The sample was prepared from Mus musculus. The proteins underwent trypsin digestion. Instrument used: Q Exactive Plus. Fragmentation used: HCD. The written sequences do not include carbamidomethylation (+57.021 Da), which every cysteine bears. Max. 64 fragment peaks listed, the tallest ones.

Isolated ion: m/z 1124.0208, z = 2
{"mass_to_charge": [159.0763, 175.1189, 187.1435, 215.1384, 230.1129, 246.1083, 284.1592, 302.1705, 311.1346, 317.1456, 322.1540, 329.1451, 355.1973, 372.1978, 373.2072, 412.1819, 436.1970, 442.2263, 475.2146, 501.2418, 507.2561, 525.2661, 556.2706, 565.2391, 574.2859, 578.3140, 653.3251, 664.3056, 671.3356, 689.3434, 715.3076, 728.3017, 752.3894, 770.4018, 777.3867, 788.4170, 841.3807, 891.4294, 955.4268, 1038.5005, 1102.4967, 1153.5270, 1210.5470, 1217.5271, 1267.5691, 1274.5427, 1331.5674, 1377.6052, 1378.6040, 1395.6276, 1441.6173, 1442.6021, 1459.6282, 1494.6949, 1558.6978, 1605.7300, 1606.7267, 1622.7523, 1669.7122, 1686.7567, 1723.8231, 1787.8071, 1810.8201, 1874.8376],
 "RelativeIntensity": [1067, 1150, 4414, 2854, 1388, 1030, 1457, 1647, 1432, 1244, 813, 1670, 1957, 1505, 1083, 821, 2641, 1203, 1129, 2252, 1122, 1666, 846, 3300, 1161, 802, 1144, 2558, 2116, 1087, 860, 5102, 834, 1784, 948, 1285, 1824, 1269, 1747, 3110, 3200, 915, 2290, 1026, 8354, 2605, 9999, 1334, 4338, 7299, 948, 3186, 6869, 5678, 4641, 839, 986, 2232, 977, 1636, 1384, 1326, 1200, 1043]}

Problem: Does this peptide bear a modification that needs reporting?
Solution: Yes. Mods: oxidation on M19.

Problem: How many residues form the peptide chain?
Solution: Length: 20 residues.

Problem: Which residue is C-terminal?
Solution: Arginine, symbol R.

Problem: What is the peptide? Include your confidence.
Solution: TISASTQVQGGDFNLYENM(ox)R 0.99

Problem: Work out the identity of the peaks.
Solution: internal SA at 159.08; y_1 at 175.12; a_2 at 187.14; b_2 at 215.14; internal TQ at 230.11; internal SAS at 246.11; b_3-H2O at 284.16; b_3 at 302.17; internal STQ at 317.15; y_2 at 322.15; b_4-H2O at 355.20; y_3-CH4SO at 372.20; b_4 at 373.21; y_3 at 436.20; b_5-H2O at 442.23; y_4-CH4SO at 501.24; y_4 at 565.24; y_5-CH4SO at 664.31; b_7-H2O at 671.34; b_7 at 689.34; y_5 at 728.30; b_8-H2O at 770.40; y_6-CH4SO at 777.39; b_8 at 788.42; y_6 at 841.38; y_7-CH4SO at 891.43; y_7 at 955.43; y_8-CH4SO at 1038.50; y_8 at 1102.50; y_9-CH4SO at 1153.53; y_10-CH4SO at 1210.55; y_9 at 1217.53; y_11-CH4SO at 1267.57; y_10 at 1274.54; y_11 at 1331.57; y_12-CH4SO at 1395.63; y_12-H2O at 1441.62; y_12-NH3 at 1442.60; y_12 at 1459.63; y_13-CH4SO at 1494.69; y_13 at 1558.70; y_14-CH4SO at 1622.75; y_14-NH3 at 1669.71; y_14 at 1686.76; y_15 at 1787.81; y_16 at 1874.84